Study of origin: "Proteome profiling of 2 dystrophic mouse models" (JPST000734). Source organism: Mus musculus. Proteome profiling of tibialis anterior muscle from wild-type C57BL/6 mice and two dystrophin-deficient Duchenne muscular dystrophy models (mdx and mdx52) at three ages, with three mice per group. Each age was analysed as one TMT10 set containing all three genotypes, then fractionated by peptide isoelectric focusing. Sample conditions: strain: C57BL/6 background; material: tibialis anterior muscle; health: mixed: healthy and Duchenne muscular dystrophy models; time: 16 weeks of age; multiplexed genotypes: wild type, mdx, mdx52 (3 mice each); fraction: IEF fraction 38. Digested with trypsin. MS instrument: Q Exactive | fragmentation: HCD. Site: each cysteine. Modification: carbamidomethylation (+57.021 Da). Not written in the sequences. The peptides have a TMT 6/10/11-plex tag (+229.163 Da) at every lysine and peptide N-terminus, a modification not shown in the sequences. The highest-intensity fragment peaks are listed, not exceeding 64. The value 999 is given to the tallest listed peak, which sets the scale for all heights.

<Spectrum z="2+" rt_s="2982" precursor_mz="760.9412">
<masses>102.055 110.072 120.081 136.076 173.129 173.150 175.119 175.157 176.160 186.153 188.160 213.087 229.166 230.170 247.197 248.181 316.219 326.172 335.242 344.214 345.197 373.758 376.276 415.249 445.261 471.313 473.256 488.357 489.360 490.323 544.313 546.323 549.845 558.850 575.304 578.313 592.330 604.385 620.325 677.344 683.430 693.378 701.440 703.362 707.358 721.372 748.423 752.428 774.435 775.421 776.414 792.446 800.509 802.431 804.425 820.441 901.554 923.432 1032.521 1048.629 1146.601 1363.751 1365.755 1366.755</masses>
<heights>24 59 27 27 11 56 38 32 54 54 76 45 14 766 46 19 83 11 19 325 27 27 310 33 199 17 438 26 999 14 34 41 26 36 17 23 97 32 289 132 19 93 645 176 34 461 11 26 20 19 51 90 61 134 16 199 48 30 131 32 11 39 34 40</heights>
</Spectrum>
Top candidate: NEFTVPDLK
Estimated probability: 99%
Mods: only the fixed ones; Elemental formula: C64[13C]8H115N13[15N]2O20; Theoretical neutral mass: 1519.8652 Da; Share of listed intensity explained: 82%; Source protein: Titin (Ttn, A2ASS6); Protein positions: 31189-31197; Species: Mus musculus
Interpreted peaks: 102.055 = imm E | 120.081 = imm F | 213.087 = internal-PD | 230.170 = whole tag | 316.219 = a1 | 326.172 = internal-PDL | 344.214 = b1 | 376.276 = y1 | 445.261 = a2 | 473.256 = b2 | 489.360 = y2 | 592.330 = a3 | 604.385 = y3 | 620.325 = b3 | 683.430 = y4-18 | 693.378 = a4 | 701.440 = y4 | 703.362 = b4-18 | 721.372 = b4 | 752.428 = prec-17^2+ | 792.446 = a5 | 800.509 = y5 | 802.431 = b5-18 | 820.441 = b5 | 901.554 = y6 | 1032.521 = b7 | 1048.629 = y7